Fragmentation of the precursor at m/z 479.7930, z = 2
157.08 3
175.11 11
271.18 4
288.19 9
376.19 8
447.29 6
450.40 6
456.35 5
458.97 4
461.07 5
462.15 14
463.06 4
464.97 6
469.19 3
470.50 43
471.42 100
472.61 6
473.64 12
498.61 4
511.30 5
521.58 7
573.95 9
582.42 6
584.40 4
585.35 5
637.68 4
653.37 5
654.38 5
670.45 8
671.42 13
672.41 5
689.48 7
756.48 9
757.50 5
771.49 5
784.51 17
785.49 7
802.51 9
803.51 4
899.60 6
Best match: RINLSSIR - very strong
Mods: none
Precursor mass error: -0.5 ppm
Share of listed intensity explained: 40%
Bonds covered: 6 of 7
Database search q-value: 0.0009
Taxon: Chlamydomonas reinhardtii
Precursor neutral mass: 957.571 Da
Order taken from the database: N3-L4
Interpreted peaks:
157.08 3 y1-H2O
175.11 11 y1
271.18 4 y2-NH3
288.19 9 y2
376.19 8 ?
447.29 6 ?
450.40 6 ?
456.35 5 ?
458.97 4 ?
461.07 5 ?
462.15 14 y4
463.06 4 y4 13C
464.97 6 ?
469.19 3 ?
470.50 43 parent-H2O^2
471.42 100 ?
472.61 6 ?
473.64 12 ?
498.61 4 ?
511.30 5 ?
521.58 7 ?
573.95 9 ?
582.42 6 ?
584.40 4 b5
585.35 5 ?
637.68 4 ?
653.37 5 b6-H2O
654.38 5 ?
670.45 8 ?
671.42 13 b6
672.41 5 ?
689.48 7 y6
756.48 9 a7
757.50 5 ?
771.49 5 ?
784.51 17 b7
785.49 7 ?
802.51 9 y7
803.51 4 y7 13C
899.60 6 ?

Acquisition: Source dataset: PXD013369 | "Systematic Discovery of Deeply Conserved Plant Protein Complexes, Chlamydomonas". Organism: Chlamydomonas reinhardtii. Sample details: run type: fraction series; strain: UTEX 2337 (cell wall-less); material: whole cells; extract: nuclear extract (CelLytic PN kit); method: size exclusion fractionation (BioSep-SEC-s4000), Orbitrap Fusion; fraction: 27. Peptides were produced with trypsin as the protease. Fragments were measured at unit resolution, so match them within 0.5 m/z.